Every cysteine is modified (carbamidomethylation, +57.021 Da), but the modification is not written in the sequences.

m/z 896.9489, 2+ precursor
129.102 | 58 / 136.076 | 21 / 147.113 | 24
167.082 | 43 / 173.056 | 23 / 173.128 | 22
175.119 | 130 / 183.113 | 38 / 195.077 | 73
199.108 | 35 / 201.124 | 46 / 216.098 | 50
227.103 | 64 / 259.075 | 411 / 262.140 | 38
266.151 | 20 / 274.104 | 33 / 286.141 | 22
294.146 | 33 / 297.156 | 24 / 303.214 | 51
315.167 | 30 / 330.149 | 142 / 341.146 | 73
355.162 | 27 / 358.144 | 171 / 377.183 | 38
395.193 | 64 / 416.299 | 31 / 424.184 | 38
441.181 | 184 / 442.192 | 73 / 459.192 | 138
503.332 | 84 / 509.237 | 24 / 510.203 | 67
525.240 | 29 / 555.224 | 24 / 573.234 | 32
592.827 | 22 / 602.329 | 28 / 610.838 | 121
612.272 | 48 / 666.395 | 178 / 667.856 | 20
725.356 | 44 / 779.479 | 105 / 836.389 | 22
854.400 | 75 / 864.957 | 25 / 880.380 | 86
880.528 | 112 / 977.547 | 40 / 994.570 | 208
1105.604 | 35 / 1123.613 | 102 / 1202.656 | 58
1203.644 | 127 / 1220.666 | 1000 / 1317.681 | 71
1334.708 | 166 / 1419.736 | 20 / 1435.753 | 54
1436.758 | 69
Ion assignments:
175.119  y1+
303.214  y2+
416.299  y3+
503.332  y4+
666.395  y5+
779.479  y6+
880.528  y7+
994.570  y8+
1123.613  y9+
1220.666  y10+
610.838  y10++
1334.708  y11+
667.856  y11++
1435.753  y12+
259.075  b2+
358.144  b3+
459.192  b4+
573.234  b5+
977.547  y8-NH3+
1105.604  y9-H2O+
1202.656  y10-H2O+
1203.644  y10-NH3+
602.329  y10-NH3++
1317.681  y11-NH3+
195.077  b2-CH4SO+
294.146  b3-CH4SO+
395.193  b4-CH4SO+
441.181  b4-H2O+
509.237  b5-CH4SO+
555.224  b5-H2O+
330.149  a3+
864.957  p-CH4SO++
173.128  internal-VT-CO
183.113  internal-VT-H2O
199.108  internal-PE-CO
201.124  internal-VT
216.098  internal-TN
227.103  internal-PE
297.156  internal-VTN-H2O
315.167  internal-VTN
341.146  internal-NPE
442.192  internal-TNPE
136.076  imm. Y
1436.758  y12+ M+1
Candidates, best first:
* (pyro)-QM(ox)VTNPENTIYSIKR (prob. 99%)
Modifications: cyclisation to pyroglutamate on the N-terminus and oxidation on M2 | Chemical formula: C77H125N21O26S | Calculated mass: 1791.8825 Da | Precursor error: +0.4 ppm | Bonds covered: 13 of 14 | Precursor neutral mass: 1791.883 Da | Residues whose order the peaks leave open: Q1-M2

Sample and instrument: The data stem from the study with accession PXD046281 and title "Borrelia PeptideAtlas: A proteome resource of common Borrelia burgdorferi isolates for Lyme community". The sample is from Borreliella burgdorferi. Conditions of this sample: run type: fraction series; strain: B31-5A4; extract: total proteome, high pH reversed-phase fractionation; fraction: fraction 6.